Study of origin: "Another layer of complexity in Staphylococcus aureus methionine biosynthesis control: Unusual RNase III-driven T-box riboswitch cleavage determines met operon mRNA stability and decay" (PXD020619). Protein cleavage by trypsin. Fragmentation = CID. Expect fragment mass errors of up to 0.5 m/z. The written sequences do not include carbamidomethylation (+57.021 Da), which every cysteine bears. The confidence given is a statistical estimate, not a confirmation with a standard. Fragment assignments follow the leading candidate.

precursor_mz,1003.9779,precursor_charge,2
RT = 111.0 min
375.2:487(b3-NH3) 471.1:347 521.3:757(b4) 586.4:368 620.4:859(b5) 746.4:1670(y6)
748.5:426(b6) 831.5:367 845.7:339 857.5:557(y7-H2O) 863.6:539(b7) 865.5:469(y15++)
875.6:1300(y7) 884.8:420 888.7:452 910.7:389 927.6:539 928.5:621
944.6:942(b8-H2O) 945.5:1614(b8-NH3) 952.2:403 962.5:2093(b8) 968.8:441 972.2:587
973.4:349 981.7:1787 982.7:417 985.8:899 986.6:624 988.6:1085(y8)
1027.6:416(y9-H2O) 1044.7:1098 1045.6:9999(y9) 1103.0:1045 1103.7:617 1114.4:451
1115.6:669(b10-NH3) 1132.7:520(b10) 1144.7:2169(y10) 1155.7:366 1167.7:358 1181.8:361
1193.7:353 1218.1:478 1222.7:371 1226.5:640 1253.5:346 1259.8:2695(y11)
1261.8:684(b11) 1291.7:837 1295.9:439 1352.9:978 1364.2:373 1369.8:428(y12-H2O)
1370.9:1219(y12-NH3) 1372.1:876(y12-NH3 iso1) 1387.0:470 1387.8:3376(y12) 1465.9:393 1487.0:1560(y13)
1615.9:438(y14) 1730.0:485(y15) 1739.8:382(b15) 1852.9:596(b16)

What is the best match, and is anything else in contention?
NYNEVQDVGLESEDFLK[Label:13C(6)15N(2)]
Match confidence: 99%